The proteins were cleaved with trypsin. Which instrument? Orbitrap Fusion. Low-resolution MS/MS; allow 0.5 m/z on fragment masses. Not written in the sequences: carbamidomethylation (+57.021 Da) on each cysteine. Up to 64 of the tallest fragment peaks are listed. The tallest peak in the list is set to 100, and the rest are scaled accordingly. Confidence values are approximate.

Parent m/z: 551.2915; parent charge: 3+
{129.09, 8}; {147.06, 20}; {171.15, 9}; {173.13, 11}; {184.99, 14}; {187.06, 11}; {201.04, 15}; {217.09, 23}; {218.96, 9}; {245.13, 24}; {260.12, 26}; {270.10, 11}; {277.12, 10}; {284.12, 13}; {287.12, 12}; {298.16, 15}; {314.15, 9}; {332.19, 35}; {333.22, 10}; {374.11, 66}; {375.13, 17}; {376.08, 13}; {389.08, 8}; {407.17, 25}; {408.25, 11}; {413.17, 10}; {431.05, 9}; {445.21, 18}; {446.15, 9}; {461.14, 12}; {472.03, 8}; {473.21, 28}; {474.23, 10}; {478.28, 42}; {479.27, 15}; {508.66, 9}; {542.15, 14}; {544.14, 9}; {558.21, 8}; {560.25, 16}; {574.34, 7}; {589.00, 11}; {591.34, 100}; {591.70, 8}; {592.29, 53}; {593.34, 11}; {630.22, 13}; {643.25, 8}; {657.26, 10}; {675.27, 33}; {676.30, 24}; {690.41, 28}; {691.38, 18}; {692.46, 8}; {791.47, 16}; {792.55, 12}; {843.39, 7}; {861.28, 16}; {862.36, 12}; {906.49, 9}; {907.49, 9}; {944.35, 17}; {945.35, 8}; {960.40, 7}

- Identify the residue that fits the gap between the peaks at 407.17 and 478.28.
  The match is alanine (A): gap 71.11, residue mass 71.04.

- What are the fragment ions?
  147.06 = y1, 260.12 = y2, 407.17 = y3, 478.28 = y4, 591.34 = y5, 690.41 = y6, 791.47 = y7, 906.49 = y8, 245.13 = b2, 374.11 = b3, 473.21 = b4, 560.25 = b5, 675.27 = b6, 861.28 = b8, 431.05 = b8^2+, 129.09 = y1-H2O, 574.34 = y5-NH3, 657.26 = b6-H2O, 843.39 = b8-H2O, 944.35 = b9-H2O, 217.09 = a2, 375.13 = b3 iso1, 474.23 = b4 iso1, 479.27 = y4 iso1, 945.35 = b9-H2O iso1

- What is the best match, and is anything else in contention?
  PFEVSDADTVLAFLK
Certainty: near certain

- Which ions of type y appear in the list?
  y1, y2, y3, y4, y5, y6, y7 and y8.

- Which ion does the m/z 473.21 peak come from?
  m/z 473.21, ion b4, the first 4 residues (PFEV), charge 1+.

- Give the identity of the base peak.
  The ion at m/z 591.34 is y5, corresponding to the last 5 residues (LAFLK), charge 1+.